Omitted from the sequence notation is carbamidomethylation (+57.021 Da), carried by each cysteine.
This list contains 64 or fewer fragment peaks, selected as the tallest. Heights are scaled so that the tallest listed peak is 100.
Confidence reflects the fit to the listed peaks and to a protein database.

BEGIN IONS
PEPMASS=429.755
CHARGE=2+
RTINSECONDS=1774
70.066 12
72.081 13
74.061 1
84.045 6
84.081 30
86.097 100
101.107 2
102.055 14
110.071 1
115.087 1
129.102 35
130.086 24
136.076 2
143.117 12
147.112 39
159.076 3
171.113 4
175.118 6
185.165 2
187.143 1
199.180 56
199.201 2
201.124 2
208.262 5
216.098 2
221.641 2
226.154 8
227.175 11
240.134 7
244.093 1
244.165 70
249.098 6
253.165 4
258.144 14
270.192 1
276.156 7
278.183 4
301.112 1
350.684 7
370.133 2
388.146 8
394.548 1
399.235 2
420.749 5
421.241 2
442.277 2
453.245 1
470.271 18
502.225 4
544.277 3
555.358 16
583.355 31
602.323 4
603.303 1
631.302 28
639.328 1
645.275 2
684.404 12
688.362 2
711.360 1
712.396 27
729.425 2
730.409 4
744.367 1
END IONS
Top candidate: IREAIEK [0.95]
Formula: C37H67N11O12
Calculated mass: 857.4971 Da
Protein match: Chaperone protein DnaK (dnaK, A0A9R0P7W7)
Measured neutral mass: 857.495 Da
Order not shown by the fragments: I1-R2
Peak assignments: 86.10 = immonium L/I, 147.11 = y1, 129.10 = y1-H2O, 583.36 = b5, 84.08 = immonium K-NH3, 712.40 = b6, 130.09 = y1-NH3, 470.27 = b4, 555.36 = a5, 258.14 = y2-H2O, 102.06 = immonium E, 684.40 = a6, 276.16 = y2, 84.05 = immonium E-H2O, 420.75 = parent-H2O++, 253.17 = b2-NH3, 442.28 = a4, 101.11 = immonium K, 421.24 = parent-NH3++, 399.24 = b3, 453.25 = b4-NH3, 270.19 = b2

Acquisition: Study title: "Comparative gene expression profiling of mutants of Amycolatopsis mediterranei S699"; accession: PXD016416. organism=Amycolatopsis mediterranei S699. Recorded for this sample: material: cells. The enzyme used for digestion was trypsin. Acquisition was done on Q Exactive.